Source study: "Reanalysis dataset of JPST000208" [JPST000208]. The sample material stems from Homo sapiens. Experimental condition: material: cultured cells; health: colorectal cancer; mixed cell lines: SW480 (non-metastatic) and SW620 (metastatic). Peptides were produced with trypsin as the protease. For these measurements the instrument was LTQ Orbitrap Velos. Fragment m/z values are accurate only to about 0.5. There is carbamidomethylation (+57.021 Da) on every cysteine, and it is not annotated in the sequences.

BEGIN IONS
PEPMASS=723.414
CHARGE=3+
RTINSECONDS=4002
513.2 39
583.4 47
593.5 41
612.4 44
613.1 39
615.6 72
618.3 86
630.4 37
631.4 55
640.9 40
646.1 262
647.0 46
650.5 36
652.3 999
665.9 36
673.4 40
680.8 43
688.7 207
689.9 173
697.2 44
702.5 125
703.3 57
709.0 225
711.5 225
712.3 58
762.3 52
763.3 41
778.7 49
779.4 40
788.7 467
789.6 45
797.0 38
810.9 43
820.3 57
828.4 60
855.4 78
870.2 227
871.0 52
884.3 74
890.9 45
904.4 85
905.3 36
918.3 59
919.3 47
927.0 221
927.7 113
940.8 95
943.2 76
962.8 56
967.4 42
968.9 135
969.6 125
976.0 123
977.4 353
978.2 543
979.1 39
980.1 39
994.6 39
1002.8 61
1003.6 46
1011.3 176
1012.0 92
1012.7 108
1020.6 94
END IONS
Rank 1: TLTNYKAFSQFVRPLIAAK (99%)
Calculated mass: 2167.2154 Da
Intensity explained: 38%
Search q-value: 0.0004
Protein match: Chromodomain-helicase-DNA-binding protein 4 (CHD4, Q14839)
Location: 174-192
Precursor neutral mass: 2167.220 Da
Residues the ladder does not order: T1-L2, K6-A7, F8-R13, P14-I16, A18-K19
Identified fragments: 612.4 (y6), 652.3 (y17^3), 688.7 (y12^2), 788.7 (y14^2), 870.2 (y15^2), 927.0 (y16^2), 940.8 (b16^2), 976.0 (b17^2), 977.4 (y17^2)